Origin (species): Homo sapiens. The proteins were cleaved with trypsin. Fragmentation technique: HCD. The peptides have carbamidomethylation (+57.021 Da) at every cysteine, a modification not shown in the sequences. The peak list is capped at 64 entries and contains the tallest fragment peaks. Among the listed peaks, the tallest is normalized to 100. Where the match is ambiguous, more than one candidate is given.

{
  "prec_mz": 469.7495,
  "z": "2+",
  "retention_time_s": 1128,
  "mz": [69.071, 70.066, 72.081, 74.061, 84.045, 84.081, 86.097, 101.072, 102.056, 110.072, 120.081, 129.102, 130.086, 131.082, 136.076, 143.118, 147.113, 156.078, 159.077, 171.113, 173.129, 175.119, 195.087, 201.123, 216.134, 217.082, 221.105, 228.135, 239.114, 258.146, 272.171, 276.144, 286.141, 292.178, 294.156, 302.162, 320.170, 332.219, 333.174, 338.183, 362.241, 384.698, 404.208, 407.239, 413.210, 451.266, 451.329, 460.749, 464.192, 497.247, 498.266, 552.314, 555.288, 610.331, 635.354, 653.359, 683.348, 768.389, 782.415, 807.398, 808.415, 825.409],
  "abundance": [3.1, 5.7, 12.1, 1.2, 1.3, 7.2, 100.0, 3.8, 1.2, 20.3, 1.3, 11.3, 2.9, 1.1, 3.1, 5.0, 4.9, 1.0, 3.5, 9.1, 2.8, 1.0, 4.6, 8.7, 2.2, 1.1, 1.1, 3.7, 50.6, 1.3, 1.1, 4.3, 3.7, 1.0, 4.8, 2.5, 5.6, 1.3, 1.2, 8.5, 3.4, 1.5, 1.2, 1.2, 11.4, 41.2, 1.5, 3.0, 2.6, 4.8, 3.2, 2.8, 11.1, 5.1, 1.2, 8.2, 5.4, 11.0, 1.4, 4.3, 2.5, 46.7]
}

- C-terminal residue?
  Lysine, i.e. K.

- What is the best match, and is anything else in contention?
  IGDTW(+3.99)SKK (prob. 90%)

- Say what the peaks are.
  147.113 → y1
362.241 → y3
552.314 → y4
653.359 → y5
768.389 → y6
384.698 → y6 2+
825.409 → y7
413.210 → y7 2+
171.113 → b2
286.141 → b3
129.102 → y1-H2O
130.086 → y1-NH3
635.354 → y5-H2O
807.398 → y7-H2O
404.208 → y7-H2O 2+
143.118 → a2
258.146 → a3
460.749 → parent-H2O 2+
216.134 → int SK
217.082 → int DT
74.061 → immonium T
84.081 → immonium K-NH3
86.097 → immonium L/I

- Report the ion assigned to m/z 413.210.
  The m/z 413.210 peak is y7 2+, meaning the last 7 residues (GDTWSKK), charge 2+.

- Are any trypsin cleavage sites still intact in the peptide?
  1, located after K7.

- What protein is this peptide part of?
  Fibronectin (FN1, P02751), residues 242 to 249.